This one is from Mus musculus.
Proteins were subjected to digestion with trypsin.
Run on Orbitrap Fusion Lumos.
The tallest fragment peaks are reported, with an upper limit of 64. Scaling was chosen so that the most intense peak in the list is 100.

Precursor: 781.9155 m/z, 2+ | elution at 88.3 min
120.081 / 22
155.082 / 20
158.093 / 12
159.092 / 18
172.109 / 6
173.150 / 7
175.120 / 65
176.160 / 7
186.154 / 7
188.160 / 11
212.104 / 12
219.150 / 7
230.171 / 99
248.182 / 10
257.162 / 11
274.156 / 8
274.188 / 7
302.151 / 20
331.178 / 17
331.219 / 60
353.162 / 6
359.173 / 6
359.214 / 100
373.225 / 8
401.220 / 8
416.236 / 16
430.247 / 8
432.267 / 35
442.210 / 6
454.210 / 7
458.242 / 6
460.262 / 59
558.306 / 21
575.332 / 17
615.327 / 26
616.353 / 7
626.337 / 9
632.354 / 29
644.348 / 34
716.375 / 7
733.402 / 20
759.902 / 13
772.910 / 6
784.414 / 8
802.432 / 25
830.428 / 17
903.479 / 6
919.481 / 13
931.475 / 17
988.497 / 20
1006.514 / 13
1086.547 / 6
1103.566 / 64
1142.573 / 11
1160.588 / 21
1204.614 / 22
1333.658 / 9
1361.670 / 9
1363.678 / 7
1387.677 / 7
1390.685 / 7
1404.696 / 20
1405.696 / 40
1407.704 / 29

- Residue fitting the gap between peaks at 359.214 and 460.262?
  Subtraction gives 101.048, which matches the residue mass of threonine (T) (101.048).

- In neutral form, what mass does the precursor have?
  1561.816 Da, obtained as 2 × (m/z − 1.00728).

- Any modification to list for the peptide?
  Yes. Present: a TMT 6/10/11-plex tag on the N-terminus.

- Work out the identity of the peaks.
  {"y1": 175.120, "y2": 274.188, "y5": 575.332, "y6": 632.354, "y7": 733.402, "y8": 919.481, "y9": 1006.514, "y10": 1103.566, "y11": 1204.614, "b1": 359.214, "b2": 460.262, "b4": 644.348, "b5": 830.428, "b6": 931.475, "b7": 988.497, "b9": 1142.573, "y1-NH3": 158.093, "y2-NH3": 257.162, "y5-NH3": 558.306, "y6-NH3": 615.327, "y7-NH3": 716.375, "y10-NH3": 1086.547, "b4-H2O": 626.337, "a1": 331.219, "a2": 432.267, "a4": 616.353, "a5": 802.432, "a6": 903.479, "prec-H2O 2+": 772.910, "GP internal": 155.082, "GPG internal": 212.104, "PGF internal": 302.151, "GPGF internal": 359.173, "PGFV internal": 401.220, "WTGP internal": 442.210, "imm F": 120.081, "imm W": 159.092, "whole tag": 230.171}

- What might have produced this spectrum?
  1. [+229.1629]-ETPSWTGPGFVR (99%)

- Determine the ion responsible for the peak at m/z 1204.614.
  The peak at m/z 1204.614 is the ion y11, which here means the last 11 residues (TPSWTGPGFVR), charge 1+.

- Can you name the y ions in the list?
  y1, y2, y5, y6, y7, y8, y9, y10 and y11.

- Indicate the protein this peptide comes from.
  Laminin subunit beta-2 (Lamb2, Q61292), residues 593 to 604.

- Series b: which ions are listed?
  b1, b2, b4, b5, b6, b7 and b9.